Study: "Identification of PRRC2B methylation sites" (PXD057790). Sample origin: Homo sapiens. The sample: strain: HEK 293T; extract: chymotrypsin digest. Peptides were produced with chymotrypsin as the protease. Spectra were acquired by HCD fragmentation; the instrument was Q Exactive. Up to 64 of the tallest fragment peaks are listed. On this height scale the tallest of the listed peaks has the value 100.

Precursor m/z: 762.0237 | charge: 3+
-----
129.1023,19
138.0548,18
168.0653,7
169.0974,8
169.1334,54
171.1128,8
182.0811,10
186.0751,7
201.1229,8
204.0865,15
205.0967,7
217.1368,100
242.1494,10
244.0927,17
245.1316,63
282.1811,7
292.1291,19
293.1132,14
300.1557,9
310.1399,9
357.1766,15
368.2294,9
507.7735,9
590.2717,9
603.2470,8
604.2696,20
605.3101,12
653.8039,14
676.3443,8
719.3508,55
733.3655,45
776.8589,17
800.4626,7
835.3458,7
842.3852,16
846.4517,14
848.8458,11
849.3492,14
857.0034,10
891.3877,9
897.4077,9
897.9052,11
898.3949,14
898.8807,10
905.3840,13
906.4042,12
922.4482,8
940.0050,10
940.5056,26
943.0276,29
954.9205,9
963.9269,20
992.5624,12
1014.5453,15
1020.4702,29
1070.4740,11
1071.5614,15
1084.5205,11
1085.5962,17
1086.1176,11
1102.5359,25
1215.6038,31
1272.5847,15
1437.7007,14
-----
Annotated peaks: 368.2294 = y3 | 1437.7007 = y12 | 719.3508 = y12++ | 776.8589 = y13++ | 842.3852 = y14++ | 963.9269 = y16++ | 1020.4702 = y17++ | 245.1316 = b2 | 897.4077 = y15-H2O++ | 897.9052 = y15-NH3++ | 954.9205 = y16-H2O++ | 217.1368 = a2 | 357.1766 = int(LDQ)
Sequence: IMLDQMDPEQDREISDHVL 90%
Formula: C95H154N26O35S2
Precursor mass error: -0.8 ppm
Backbone bonds with an ion: 6 of 18
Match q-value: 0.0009
Taxon: Homo sapiens
Residues the ladder does not order: I1-M2, D4-Q5, P8-D16, H17-L19